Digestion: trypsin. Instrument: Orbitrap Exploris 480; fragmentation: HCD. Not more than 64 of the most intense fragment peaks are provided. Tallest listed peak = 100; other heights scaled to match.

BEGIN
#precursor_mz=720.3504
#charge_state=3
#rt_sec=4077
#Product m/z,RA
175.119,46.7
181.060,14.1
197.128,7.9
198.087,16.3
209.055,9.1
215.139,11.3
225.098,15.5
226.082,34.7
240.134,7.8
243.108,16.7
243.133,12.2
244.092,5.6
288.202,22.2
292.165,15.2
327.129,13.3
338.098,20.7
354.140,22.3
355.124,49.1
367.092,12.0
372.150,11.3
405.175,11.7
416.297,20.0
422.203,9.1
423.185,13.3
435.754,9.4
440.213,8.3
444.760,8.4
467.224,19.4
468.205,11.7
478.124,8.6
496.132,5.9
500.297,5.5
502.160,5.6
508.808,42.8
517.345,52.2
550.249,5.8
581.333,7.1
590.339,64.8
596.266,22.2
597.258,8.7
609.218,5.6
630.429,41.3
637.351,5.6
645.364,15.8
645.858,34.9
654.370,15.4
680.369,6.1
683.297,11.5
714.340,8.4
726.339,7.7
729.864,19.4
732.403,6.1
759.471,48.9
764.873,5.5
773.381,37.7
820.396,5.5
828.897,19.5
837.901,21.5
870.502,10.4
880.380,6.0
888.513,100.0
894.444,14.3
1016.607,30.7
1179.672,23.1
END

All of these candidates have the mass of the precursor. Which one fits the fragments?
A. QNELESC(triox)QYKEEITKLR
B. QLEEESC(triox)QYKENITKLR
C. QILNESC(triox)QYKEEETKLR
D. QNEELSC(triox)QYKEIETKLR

(A)
Matched ions (b and y): 19 for A, 5 for B, 4 for C and 17 for D.

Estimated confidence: 0.90
Peak labels: {"y1": 175.12, "internal-IT-H2O": 197.13, "internal-IT": 215.14, "b2-H2O": 225.10, "b2-NH3": 226.08, "b2": 243.11, "internal-EL": 243.13, "internal-NE": 244.09, "y2": 288.20, "internal-YK": 292.17, "b3-H2O": 354.14, "b3-NH3": 355.12, "internal-SC(triox)Q": 367.09, "b3": 372.15, "y3": 416.30, "y7-H2O^2+": 435.75, "y7^2+": 444.76, "b4-H2O": 467.22, "b4-NH3": 468.21, "internal-ESC(triox)Q": 496.13, "y8-NH3^2+": 500.30, "y8^2+": 508.81, "y4": 517.35, "internal-YKEE": 550.25, "y9-H2O^2+": 581.33, "y9^2+": 590.34, "b5-H2O": 596.27, "y5": 630.43, "y10-H2O^2+": 645.36, "y10-NH3^2+": 645.86, "y10^2+": 654.37, "b6-H2O": 683.30, "prec-H2O^3+": 714.34, "y11^2+": 729.86, "y6": 759.47, "y12-NH3^2+": 764.87, "y12^2+": 773.38, "y13-H2O^2+": 828.90, "y13^2+": 837.90, "y7-H2O": 870.50, "y7": 888.51, "y14^2+": 894.44, "y8": 1016.61, "y9": 1179.67}